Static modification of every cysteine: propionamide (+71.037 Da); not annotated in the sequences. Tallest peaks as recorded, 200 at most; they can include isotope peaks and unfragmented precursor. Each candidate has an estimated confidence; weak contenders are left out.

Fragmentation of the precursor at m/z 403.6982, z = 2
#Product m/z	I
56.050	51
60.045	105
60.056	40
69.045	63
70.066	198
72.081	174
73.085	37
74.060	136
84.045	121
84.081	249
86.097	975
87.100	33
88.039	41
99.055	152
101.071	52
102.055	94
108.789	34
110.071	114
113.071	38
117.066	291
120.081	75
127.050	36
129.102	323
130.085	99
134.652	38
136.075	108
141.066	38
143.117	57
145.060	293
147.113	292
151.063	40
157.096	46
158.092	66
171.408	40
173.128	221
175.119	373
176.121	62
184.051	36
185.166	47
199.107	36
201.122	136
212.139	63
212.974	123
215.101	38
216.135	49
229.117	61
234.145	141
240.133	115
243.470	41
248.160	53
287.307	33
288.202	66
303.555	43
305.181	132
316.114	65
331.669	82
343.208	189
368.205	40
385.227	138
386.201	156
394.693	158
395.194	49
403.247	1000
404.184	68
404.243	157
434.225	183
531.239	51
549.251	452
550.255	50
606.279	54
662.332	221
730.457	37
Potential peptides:
* GSLDEASK | firm, 99%
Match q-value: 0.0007 | Source protein: Superkiller complex protein 3 (SKIC3, A0A3Q1M8Y4) | Position in protein: 609-616 | Precursor neutral mass: 805.382 Da
Annotation:
147.113: y1 +K
234.145: y2 +S
305.181: y3 +A
434.225: y4 +E
549.251: y5 +D
662.332: y6 +L
331.669: y6^2
145.060: b2 +GS
129.102: y1-H2O
130.085: y1-NH3
216.135: y2-H2O
531.239: y5-H2O
127.050: b2-H2O
240.133: b3-H2O
117.066: a2
394.693: prec-H2O^2
173.128: internal SL-CO
201.122: internal SL
229.117: internal LD
316.114: internal DEA
60.045: Imm-S
84.045: Imm-E-H2O
84.081: Imm-K-NH3
86.097: Imm-L/I
88.039: Imm-D
102.055: Imm-E
87.100: Imm-L/I M+1
395.194: prec-H2O^2 M+1
550.255: y5 M+1

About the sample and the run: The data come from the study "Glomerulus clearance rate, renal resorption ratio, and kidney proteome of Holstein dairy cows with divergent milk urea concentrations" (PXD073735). Sample source (organism): Bos taurus. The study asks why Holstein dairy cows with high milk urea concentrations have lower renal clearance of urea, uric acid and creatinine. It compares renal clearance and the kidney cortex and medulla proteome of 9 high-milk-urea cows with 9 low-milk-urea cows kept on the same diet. The sample: strain: German Holstein; material: kidney cortex and medulla; medium: total mixed ration, 15% crude protein. Protein cleavage by trypsin. Note that the instrument was Q Exactive HF.